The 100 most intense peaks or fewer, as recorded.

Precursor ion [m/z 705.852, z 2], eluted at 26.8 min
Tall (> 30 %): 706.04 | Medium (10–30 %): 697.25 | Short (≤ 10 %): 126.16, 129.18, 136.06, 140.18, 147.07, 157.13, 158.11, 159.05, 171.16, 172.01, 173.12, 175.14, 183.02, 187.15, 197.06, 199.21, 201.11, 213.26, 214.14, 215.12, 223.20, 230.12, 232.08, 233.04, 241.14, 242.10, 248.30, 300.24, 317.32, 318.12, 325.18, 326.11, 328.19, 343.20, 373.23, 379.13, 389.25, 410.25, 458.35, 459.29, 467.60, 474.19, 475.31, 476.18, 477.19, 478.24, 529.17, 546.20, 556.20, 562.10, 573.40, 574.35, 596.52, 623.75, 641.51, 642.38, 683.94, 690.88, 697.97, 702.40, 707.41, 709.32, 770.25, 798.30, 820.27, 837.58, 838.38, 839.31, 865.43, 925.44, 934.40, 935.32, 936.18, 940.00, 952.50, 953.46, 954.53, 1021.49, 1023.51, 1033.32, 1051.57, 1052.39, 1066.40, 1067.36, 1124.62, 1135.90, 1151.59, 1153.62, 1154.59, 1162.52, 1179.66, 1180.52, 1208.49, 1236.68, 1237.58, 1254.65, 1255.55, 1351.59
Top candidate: RTSIDEYSVQGR
ID confidence: firm
PTMs: none
Formula: C58H95N19O22
Theoretical neutral mass: 1409.6899 Da
Matched intensity: 35%
Bonds covered: 10 of 11
Protein match: DNA gyrase subunit A (gyrA, P48354)
Protein positions: 735-746
Measured neutral mass: 1409.689 Da
Peaks accounted for: 697.25: prec-H2O 2+; 838.38: y7; 573.40: b5; 1254.65: y11; 839.31: y7 isotope; 953.46: y8; 175.14: y1; 709.32: y6; 1023.51: a9; 1236.68: b11; 702.40: b6; 157.13: y1-H2O; 1051.57: b9; 556.20: b5-NH3; 952.50: b8; 1153.62: y10; 865.43: b7; 343.20: y3-NH3; 1179.66: b10; 934.40: b8-H2O; 459.29: y4; 129.18: a1; 215.12: y2-NH3; 574.35: b5 isotope; 1255.55: y11 isotope; 954.53: y8 isotope; 1052.39: b9 isotope; 328.19: b3-NH3; 232.08: y2; 458.35: b4; 136.06: immonium Y; 546.20: y5; 935.32: b8-H2O isotope; 230.12: a2; 317.32: a3; 1151.59: a10; 241.14: b2-NH3; 1180.52: b10 isotope; 1162.52: b10-NH3; 1154.59: y10 isotope

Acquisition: Organism of origin: Mycolicibacterium smegmatis. Experimental condition: material: whole cells; medium: Middlebrook 7H9; time: mid-exponential phase (OD600 0.8); genotype: nagA deletion mutant. Proteins were subjected to digestion with trypsin. Instrument of acquisition: Orbitrap Fusion. Fragment m/z values are accurate only to about 0.5.